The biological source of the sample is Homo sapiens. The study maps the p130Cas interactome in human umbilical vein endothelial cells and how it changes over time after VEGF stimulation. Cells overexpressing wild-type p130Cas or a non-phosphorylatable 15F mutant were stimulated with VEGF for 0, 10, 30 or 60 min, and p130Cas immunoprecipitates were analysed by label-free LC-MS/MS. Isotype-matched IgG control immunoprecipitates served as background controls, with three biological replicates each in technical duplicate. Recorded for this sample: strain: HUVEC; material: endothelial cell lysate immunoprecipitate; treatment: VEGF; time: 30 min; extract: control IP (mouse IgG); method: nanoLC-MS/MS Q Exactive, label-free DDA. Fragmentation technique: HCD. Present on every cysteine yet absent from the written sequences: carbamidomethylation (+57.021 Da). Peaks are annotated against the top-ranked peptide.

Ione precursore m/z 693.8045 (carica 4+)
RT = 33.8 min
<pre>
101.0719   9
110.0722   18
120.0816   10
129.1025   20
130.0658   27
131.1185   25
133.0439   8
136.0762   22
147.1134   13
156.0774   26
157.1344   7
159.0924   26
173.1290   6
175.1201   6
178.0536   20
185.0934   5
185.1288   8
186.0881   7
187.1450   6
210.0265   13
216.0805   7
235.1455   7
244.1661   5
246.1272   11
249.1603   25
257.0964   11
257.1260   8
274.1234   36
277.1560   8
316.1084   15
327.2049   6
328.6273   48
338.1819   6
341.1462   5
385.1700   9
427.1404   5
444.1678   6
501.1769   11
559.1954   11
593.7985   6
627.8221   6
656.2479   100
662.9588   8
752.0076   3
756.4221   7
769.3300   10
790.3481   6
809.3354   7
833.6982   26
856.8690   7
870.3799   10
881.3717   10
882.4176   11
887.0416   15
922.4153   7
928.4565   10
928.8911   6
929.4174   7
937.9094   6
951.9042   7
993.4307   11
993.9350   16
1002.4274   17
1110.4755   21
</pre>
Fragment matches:
Q immonium 101.0719
H immonium 110.0722
C(cam) immonium 133.0439
y1 156.0774
W immonium 159.0924
a2 246.1272
b2 274.1234
y2 316.1084
y5(2+) 328.6273
PDQ internal 341.1462
y6(2+) 385.1700
y3-17 427.1404
y3 444.1678
PDQC internal 501.1769
y4 559.1954
y5 656.2479
y6 769.3300
b14(2+) 809.3354
y21(3+) 833.6982
y7 870.3799
y22(3+) 887.0416
b16(2+) 951.9042
b17-18(2+) 993.4307
b17-18(2+) 13C 993.9350
b17(2+) 1002.4274
Candidates:
1. ICMDEDGNEKRPGDVWTLPDQCH: 90%
PTMs: only the fixed ones; Molecular formula: C114H174N34O41S3; Matched intensity: 54%; Measured neutral mass: 2771.189 Da